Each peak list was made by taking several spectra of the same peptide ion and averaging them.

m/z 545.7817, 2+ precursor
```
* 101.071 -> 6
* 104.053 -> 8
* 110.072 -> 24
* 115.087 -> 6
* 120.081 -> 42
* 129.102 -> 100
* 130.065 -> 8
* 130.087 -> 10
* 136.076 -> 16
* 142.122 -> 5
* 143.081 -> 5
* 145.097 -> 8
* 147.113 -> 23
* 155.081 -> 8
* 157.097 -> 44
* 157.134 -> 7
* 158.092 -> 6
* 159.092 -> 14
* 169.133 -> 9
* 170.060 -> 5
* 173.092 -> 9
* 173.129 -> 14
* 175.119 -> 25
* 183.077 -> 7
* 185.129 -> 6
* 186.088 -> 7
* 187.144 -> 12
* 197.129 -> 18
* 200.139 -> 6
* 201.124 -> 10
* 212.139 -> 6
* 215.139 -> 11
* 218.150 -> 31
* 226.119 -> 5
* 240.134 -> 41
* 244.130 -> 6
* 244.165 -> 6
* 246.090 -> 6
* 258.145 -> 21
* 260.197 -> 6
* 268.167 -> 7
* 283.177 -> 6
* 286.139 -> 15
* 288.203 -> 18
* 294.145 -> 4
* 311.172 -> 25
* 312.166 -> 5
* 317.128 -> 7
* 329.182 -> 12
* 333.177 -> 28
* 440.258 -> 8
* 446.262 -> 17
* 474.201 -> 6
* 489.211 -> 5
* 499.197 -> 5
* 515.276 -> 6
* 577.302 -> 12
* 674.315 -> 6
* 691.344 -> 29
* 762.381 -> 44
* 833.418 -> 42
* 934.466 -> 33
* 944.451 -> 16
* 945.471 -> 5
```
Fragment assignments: y1 +K 147.113, y2 +A 218.150, y3 +D 333.177, y4 +L 446.262, y5 +M 577.302, y6 +N 691.344, y7 +A 762.381, y8 +A 833.418, y9 +T 934.466, b1 +(carb)-L 157.097, b2 +T 258.145, b3 +A 329.182, b9 944.451, y1-17 130.087, y2-18 200.139, y2-17 201.124, y6-17 674.315, b2-18 240.134, b3-18 311.172, a1 129.102, int AA-28 115.087, int AA 143.081, int TA-28 145.097, int TA-18 155.081, int AN-28 158.092, int TA 173.092, int AN 186.088, int TAA-18 226.119, int TAA 244.130, int NM 246.090, int ANM 317.128, int NMLD 474.201, immonium M 104.053
Leading candidate: (carb)-LTAANMLDAK
Confidence in the match: 0.99
Elemental formula: C45H79N13O16S; Theoretical neutral mass: 1089.5488 Da; Bonds covered: 9 of 9; Protein: Anaerobic glycerol-3-phosphate dehydrogenase subunit A (glpA, P0A9C0); Position in protein: 153-162; Stretches of unproven order: none

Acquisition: Species: Escherichia coli. How were the ions fragmented? By HCD.